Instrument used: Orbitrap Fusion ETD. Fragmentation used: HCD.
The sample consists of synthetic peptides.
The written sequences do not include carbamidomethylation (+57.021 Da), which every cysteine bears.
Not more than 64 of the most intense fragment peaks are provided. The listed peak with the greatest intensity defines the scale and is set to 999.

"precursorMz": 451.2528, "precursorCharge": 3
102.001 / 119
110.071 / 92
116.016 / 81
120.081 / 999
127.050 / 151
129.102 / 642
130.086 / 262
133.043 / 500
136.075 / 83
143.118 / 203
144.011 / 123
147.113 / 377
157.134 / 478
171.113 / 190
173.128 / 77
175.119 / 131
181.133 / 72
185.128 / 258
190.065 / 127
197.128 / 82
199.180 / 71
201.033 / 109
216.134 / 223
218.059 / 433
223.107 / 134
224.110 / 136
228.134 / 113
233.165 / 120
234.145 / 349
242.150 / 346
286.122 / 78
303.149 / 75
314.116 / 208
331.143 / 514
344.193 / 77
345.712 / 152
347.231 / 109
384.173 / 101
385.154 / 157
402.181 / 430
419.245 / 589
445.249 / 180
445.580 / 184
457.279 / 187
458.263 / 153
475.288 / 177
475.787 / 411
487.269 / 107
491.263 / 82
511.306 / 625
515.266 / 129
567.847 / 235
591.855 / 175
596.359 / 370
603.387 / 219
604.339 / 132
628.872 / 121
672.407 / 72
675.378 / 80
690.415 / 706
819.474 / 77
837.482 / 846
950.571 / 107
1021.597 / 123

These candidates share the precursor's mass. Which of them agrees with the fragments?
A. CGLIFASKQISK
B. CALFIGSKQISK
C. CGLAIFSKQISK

CGLAIFSKQISK, listed as C. Looking at matched b and y ions, we get 13 for A, 8 for B and 19 for C.

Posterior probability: 99%
Peak labels:
120.08 imm(F)
129.10 y1-H2O
130.09 y1-NH3
133.04 a1
143.12 internal GL-CO
147.11 y1
157.13 internal LA-CO
171.11 internal GL
185.13 internal LA
190.07 a2
216.13 y2-H2O
218.06 b2
234.15 y2
242.15 internal QI
303.15 a3
331.14 b3
344.19 internal SKQ
345.71 y6^2+
347.23 y3
384.17 b4-H2O
402.18 b4
419.25 y7^2+
445.25 prec-H2O^3+
445.58 prec-NH3^3+
457.28 y4-H2O
458.26 y4-NH3
475.29 y4
475.79 y8^2+
487.27 a5
491.26 internal FSKQ
511.31 y9^2+
515.27 b5
567.85 y10^2+
596.36 y11^2+
603.39 y5
672.41 y6-H2O
690.42 y6
819.47 y7-H2O
837.48 y7
950.57 y8
1021.60 y9